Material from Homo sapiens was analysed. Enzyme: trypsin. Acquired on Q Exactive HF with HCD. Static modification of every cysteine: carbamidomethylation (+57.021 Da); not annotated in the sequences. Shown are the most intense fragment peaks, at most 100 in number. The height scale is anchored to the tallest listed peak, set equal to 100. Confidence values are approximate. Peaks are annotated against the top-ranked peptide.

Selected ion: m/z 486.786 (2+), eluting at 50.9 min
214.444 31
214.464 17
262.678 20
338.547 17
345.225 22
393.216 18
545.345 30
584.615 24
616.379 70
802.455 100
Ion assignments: y3+ +GIR = 345.23, y4+ +K[+72.0211] = 545.35, y5+ +A = 616.38, y6+ +W = 802.46, y6-NH3++ = 393.22
Assignment: AVWAK[+72.0211]GIR [75%]
Precursor neutral mass: 971.557 Da